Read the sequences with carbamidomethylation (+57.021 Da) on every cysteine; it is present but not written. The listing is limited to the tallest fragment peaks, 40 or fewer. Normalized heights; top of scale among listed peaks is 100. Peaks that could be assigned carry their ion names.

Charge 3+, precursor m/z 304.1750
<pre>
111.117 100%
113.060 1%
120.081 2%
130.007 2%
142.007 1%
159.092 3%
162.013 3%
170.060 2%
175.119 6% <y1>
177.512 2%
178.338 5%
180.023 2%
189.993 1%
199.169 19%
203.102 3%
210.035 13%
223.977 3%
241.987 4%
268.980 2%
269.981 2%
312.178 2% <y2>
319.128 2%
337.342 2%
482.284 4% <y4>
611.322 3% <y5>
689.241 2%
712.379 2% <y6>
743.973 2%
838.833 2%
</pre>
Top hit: VVTEAVHR (good, 90%)
Elemental formula: C39H67N13O12
Calculated monoisotopic mass: 909.5032 Da
Error: -0.0 ppm
Explained intensity: 9%
Bond coverage: 5 of 7
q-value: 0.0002
Protein match: 2,4-dienoyl-CoA reductase (VC_1993, Q9KQK5)
Protein positions: 85-92
Protein's organism: Vibrio cholerae
Neutral mass: 909.503 Da

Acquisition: This sample is of Vibrio cholerae O1 biovar El Tor str. N16961 origin. Experimental condition: strain: N16961; material: membrane fraction; fraction: gel band 10. Protease: trypsin. The instrument in this experiment was Orbitrap Fusion Lumos.